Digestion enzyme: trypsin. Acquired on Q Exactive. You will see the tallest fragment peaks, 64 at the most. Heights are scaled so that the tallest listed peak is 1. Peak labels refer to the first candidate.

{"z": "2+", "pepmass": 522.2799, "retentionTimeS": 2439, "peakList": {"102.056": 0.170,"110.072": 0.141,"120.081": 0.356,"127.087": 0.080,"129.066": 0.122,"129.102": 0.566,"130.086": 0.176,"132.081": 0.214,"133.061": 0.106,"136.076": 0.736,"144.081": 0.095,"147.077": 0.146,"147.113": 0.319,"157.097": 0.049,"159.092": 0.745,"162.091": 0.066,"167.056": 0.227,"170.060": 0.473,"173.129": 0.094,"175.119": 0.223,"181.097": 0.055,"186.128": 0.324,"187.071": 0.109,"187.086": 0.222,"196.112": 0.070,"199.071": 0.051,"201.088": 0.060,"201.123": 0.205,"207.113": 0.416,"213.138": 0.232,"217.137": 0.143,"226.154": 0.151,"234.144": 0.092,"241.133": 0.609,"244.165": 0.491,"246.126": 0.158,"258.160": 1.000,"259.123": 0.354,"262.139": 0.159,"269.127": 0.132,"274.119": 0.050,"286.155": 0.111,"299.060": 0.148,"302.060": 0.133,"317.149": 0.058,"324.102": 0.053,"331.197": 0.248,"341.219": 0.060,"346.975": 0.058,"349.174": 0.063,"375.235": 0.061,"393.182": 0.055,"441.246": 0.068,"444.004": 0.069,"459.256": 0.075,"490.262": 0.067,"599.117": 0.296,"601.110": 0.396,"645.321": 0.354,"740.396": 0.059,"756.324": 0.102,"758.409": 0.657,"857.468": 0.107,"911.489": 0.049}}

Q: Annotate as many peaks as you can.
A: 147.113 -> y1; 244.165 -> y2; 331.197 -> y3; 459.256 -> y4; 645.321 -> y6; 758.409 -> y7; 857.468 -> y8; 286.155 -> b2; 129.102 -> y1-H2O; 130.086 -> y1-NH3; 226.154 -> y2-H2O; 441.246 -> y4-H2O; 740.396 -> y7-H2O; 258.160 -> a2; 102.056 -> imm(E); 159.092 -> imm(W)

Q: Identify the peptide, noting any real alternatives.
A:
1. WVLGEQSPK (prob. 0.99)